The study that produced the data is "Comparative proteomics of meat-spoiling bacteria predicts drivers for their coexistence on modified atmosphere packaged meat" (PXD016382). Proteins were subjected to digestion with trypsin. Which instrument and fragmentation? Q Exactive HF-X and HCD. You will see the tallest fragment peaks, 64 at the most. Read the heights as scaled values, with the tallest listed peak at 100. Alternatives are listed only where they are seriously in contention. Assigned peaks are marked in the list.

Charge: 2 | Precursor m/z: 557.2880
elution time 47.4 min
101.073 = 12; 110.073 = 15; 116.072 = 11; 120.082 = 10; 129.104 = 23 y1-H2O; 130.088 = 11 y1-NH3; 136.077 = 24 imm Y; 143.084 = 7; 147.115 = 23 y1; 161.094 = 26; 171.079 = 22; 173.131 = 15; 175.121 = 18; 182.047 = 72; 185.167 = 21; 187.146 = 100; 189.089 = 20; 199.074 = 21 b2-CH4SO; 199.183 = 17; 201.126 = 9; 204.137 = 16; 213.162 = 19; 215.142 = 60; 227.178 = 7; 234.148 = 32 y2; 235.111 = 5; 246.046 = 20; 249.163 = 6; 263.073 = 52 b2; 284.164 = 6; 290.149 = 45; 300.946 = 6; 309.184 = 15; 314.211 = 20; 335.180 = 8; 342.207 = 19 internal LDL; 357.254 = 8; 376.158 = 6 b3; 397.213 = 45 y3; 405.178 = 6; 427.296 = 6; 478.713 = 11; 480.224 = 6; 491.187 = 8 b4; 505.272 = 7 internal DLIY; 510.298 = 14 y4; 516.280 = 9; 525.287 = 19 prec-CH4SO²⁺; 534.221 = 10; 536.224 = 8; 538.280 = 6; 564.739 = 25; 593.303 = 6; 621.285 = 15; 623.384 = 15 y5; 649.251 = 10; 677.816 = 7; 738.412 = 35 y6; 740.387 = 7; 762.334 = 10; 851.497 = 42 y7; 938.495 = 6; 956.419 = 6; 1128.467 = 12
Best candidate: DM(ox)LDLIYSK
Reliability: near certain, 99%
Lower-ranked matches: none in contention
Elemental formula: C49H80N10O17S | Theoretical neutral mass: 1112.5424 Da | Share of listed intensity explained: 33% | Backbone bonds with an ion: 7 of 8 | Protein match: Phosphonate ABC transporter ATP-binding protein (phnC, A0A9Q3SY75) | Protein's organism: Leuconostoc gasicomitatum | Measured neutral mass: 1112.561 Da | Order not fixed by the main ion series: D1-M2